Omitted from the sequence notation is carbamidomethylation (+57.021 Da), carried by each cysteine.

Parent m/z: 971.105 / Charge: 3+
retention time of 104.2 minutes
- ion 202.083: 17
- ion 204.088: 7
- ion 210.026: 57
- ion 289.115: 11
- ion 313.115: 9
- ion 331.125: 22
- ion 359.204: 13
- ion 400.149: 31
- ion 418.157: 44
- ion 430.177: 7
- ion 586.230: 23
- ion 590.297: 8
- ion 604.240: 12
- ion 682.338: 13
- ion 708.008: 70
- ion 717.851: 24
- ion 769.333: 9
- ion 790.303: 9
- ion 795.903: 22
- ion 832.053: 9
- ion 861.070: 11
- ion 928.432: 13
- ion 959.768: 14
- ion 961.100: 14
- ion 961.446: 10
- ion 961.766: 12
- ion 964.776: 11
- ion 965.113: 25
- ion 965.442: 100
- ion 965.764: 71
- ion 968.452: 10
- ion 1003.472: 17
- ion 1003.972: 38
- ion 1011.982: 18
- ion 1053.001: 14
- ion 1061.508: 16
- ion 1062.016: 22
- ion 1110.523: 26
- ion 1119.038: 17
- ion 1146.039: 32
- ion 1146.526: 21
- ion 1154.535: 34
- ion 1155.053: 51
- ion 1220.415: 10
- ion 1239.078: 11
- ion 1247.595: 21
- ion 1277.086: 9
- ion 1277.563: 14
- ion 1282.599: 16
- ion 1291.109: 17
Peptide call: (ac)-SSNSWADVSESERAPSGGGWGYSRPSR (confidence 90%)
Theoretical neutral mass: 2910.2917 Da | Bonds covered: 12 of 26 | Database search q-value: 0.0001 | Taxon: Arabidopsis thaliana | Precursor neutral mass: 2910.293 Da | Order not fixed by the main ion series: S1-N3, E10-E12, P15-S16, G17-R24, P25-R27
Identified fragments:
prec-NH3+++ 965.442
b4+ 418.157
y19-NH3++ M+1 1003.972
y22++ 1154.535
y22-NH3++ 1146.039
b4-H2O+ 400.149
y21-NH3++ 1110.523
prec-H2O+++ 965.113
y14++ 717.851
b5-H2O+ 586.230
y20++ M+1 1062.016
b3+ 331.125
y15++ 795.903
y23++ 1247.595
y19++ 1011.982
y19-NH3++ 1003.472
y24++ 1291.109
y21++ 1119.038
internal SN 202.083
y20++ 1061.508
y24-NH3++ 1282.599
y20-NH3++ 1053.001
y3+ 359.204
y13++ 682.338
b5+ 604.240
y23-NH3++ 1239.078
internal SNS 289.115
y24+++ 861.070
y18++ 968.452
b24++ 1277.086
b3-H2O+ 313.115
b7+ 790.303
y11++ 590.297

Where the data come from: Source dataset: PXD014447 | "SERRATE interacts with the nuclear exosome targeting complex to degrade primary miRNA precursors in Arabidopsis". Sample source (organism): Arabidopsis thaliana. Digestion: trypsin. Tandem mass spectra were obtained on Q Exactive.